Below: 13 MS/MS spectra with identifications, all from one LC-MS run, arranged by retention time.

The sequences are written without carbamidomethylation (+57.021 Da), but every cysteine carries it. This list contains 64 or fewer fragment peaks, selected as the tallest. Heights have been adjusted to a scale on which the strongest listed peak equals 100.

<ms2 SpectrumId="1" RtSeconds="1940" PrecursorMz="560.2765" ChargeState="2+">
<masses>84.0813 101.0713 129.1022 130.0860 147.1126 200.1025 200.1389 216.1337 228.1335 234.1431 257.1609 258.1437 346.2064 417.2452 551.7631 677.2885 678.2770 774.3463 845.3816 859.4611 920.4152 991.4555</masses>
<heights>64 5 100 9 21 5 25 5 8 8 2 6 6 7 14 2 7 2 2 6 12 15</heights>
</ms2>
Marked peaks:
ion	m/z
y1-H2O+	129.10
imm(K-NH3)	84.08
b2+	200.14
y1+	147.11
y10+	991.46
precursor-NH3++	551.76
y9+	920.42
y1-NH3+	130.09
y4+	417.25
y3+	346.21
y2-NH3+	258.14
imm(Q)	101.07
b8+	774.35
b9+	845.38
y2-H2O+	257.16
Possible peptides:
#1 KADDAMAAAQK (near certain, 99%)

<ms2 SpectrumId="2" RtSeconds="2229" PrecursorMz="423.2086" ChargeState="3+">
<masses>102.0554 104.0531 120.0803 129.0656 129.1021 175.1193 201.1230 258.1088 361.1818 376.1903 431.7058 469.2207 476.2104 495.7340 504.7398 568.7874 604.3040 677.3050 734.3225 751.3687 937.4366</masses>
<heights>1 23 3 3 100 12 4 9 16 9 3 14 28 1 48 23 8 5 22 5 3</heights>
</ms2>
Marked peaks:
ion	m/z
y9++	504.74
y4+	476.21
y10++	568.79
imm(M)	104.05
y3+	361.18
y8++	469.22
y1+	175.12
y6++	376.19
internal-AGE	258.11
y5+	604.30
y6+	751.37
imm(F)	120.08
y7-H2O++	431.71
y8+	937.44
internal-AG	129.07
y9-H2O++	495.73
imm(E)	102.06
Possible peptides:
#1 MKAGEFKDGER (near certain, 99%)

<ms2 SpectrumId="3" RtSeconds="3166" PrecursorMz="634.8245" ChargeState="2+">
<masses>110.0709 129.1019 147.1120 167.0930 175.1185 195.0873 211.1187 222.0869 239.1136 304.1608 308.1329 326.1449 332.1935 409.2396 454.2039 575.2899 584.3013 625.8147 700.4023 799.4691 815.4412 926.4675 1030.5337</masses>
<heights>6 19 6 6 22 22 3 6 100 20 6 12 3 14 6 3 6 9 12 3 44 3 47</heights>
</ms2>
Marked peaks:
ion	m/z
b2+	239.11
y9+	1030.53
y7+	815.44
y1-H2O+	129.10
b3+	326.14
precursor-H2O++	625.81
b3-H2O+	308.13
y10++	584.30
y1+	147.11
b4+	454.20
imm(H)	110.07
y8-NH3+	926.47
a2+	211.12
y3+	332.19
y10-H2O++	575.29
Possible peptides:
#1 THSQPLCIGQK (near certain, 99%)

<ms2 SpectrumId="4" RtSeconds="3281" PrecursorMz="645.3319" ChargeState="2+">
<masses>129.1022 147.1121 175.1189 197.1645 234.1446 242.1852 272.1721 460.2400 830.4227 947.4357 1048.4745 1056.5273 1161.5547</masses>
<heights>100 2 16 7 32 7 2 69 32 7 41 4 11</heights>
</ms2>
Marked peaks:
ion	m/z
y1-H2O+	129.10
y4+	460.24
y10+	1048.47
y2+	234.14
b8+	830.42
y11+	1161.55
b2+	242.19
y9+	947.44
b10+	1056.53
y1+	147.11
Possible peptides:
#1 KITGDLSDPESK (near certain, 99%)

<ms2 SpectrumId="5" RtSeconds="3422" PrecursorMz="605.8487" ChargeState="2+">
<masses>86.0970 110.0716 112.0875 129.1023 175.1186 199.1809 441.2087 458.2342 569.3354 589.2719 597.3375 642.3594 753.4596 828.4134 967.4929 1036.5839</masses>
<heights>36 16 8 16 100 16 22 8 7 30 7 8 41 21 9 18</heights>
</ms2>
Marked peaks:
ion	m/z
y1+	175.12
b7+	753.46
imm(L/I)	86.10
y4-NH3+	441.21
y8+	828.41
b10+	1036.58
a2+	199.18
y9-NH3+	967.49
y6+	642.36
imm(R-NH3)	112.09
y4+	458.23
b5+	569.34
precursor-NH3++	597.34
Possible peptides:
#1 IIRGELAPGER (very likely, 90%)

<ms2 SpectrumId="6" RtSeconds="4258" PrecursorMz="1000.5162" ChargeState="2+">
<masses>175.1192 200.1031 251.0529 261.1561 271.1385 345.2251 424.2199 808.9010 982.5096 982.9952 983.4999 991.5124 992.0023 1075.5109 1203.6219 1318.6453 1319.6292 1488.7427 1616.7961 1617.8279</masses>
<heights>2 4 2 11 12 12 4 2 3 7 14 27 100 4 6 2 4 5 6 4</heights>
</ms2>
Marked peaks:
ion	m/z
precursor-NH3++	992.00
precursor-H2O++	991.51
b3+	271.14
y2+	261.16
y10+	1203.62
y15+	1616.80
y13+	1488.74
y9+	1075.51
b5-NH3+	424.22
b2+	200.10
y11+	1318.65
y15++	808.90
Possible peptides:
#1 QAALGAGLDKHTTCTTLNK (very likely, 90%)

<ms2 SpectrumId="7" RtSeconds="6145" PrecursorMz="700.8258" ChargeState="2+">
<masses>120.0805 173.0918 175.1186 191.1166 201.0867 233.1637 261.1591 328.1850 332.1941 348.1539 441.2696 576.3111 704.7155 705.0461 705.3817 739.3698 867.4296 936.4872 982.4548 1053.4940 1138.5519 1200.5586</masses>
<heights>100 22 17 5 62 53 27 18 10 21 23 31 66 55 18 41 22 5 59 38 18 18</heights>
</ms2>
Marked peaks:
ion	m/z
imm(F)	120.08
b2+	201.09
y8+	982.45
y6+	739.37
y9+	1053.49
y5+	576.31
a2+	173.09
y7+	867.43
b3+	348.15
y10+	1200.56
y1+	175.12
Possible peptides:
#1 AEFADQYSNSIR (near certain, 99%)

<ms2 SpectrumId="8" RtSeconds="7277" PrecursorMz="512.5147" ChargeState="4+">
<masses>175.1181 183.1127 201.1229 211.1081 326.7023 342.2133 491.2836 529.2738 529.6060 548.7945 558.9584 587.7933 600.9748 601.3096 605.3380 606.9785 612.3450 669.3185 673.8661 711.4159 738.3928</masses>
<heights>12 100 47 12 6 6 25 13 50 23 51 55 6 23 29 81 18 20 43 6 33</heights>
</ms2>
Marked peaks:
ion	m/z
y16+++	606.98
y14+++	558.96
a2+	201.12
y11++	673.87
y12++	738.39
y10++	605.34
y8++	491.28
y9++	548.79
b2-H2O+	211.11
y1+	175.12
y5++	326.70
Possible peptides:
#1 EVGSAQEHLDSIEAHLRR (near certain, 99%)

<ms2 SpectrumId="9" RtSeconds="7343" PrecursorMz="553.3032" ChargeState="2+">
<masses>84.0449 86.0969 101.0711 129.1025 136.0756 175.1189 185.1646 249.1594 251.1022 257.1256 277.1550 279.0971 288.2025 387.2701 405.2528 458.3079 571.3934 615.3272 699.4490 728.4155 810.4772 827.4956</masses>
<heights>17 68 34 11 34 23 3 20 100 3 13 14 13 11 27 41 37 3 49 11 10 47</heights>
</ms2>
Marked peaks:
ion	m/z
a2+	251.10
imm(L/I)	86.10
y6+	699.45
y4+	458.31
y5+	571.39
imm(Y)	136.08
imm(Q)	101.07
y1+	175.12
imm(Q-NH3)	84.04
b2+	279.10
y2+	288.20
y3+	387.27
y7-NH3+	810.48
internal-QQ	257.13
Possible peptides:
#1 DYQQLAVIR (near certain, 99%)

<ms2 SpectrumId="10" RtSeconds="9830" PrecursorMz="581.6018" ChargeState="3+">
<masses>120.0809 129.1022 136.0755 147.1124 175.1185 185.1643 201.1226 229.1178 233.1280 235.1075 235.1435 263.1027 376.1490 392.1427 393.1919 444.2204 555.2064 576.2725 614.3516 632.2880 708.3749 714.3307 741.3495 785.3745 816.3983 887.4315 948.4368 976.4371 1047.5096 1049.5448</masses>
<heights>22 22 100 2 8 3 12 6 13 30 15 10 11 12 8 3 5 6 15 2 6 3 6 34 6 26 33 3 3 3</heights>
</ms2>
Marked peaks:
ion	m/z
imm(Y)	136.08
a2+	235.11
imm(F)	120.08
y1-H2O+	129.10
y6+	614.35
b3+	392.14
b2+	263.10
y8+	816.40
b4+	555.21
y9+	976.44
y1+	147.11
Possible peptides:
#1 DFEYVICDSPAGIEK (near certain, 99%)

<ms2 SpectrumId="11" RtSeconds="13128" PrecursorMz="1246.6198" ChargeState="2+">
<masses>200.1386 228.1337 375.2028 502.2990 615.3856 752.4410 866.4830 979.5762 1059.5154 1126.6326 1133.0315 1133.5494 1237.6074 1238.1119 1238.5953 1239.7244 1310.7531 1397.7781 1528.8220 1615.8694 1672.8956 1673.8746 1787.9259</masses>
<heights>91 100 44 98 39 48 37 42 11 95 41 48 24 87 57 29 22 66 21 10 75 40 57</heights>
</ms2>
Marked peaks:
ion	m/z
b2+	228.13
y5+	502.30
y10+	1126.63
a2+	200.14
precursor-NH3++	1238.11
y16+	1672.90
y13+	1397.78
y17+	1787.93
y7+	752.44
b3+	375.20
y9+	979.58
y21++	1133.03
y6+	615.39
y8+	866.48
y11+	1239.72
precursor-H2O++	1237.61
y12+	1310.75
y14+	1528.82
y20++	1059.52
y15+	1615.87
Possible peptides:
#1 NIFSNEDGSMSALFLNHIGGLQK (near certain, 99%)

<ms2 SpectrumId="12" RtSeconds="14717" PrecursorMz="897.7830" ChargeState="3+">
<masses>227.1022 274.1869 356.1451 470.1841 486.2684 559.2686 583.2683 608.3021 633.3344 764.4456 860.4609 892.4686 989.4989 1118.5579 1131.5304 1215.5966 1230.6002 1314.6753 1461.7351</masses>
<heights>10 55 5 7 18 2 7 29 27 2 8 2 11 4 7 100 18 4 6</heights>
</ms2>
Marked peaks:
ion	m/z
y10+	1215.60
y2+	274.19
y10++	608.30
y5+	633.33
b12+	1230.60
y4+	486.27
y8+	989.50
internal-PE	227.10
y7+	860.46
internal-PEEN	470.18
internal-PEENI	583.27
b11+	1131.53
y12+	1461.74
internal-PEE	356.15
y11+	1314.68
b6+	559.27
Possible peptides:
#1 ASITGEIVMDNVFVPEENIFPDVR (very likely, 90%)

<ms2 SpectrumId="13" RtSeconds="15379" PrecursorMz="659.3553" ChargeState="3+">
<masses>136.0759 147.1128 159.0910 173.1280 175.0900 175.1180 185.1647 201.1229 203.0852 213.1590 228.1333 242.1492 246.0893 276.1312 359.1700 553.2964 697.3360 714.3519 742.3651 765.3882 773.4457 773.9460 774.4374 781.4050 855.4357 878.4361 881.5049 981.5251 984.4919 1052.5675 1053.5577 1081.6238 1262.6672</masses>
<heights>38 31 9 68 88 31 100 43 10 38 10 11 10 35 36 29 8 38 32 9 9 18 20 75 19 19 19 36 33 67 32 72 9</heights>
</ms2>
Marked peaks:
ion	m/z
y7+	781.41
y10+	1052.57
b7+	714.35
internal-NPF	359.17
y9+	981.53
y1+	147.11
y5+	553.30
b3+	242.15
b7-NH3+	697.34
Possible peptides:
#1 GALNPFNPLASLDIATSFK (very likely, 90%)

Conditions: The sample under study is from Pseudomonas putida KT2440. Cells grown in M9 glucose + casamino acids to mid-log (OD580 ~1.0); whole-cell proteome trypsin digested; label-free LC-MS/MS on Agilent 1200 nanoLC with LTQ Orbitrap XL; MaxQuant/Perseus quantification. Conditions of this sample: strain: PaW85 (KT2440 isogenic); material: whole cells; genotype: truA deletion; medium: M9 glucose + casamino acids; time: mid-log phase. Digestion was done with trypsin. The peptides were measured on LTQ Orbitrap XL.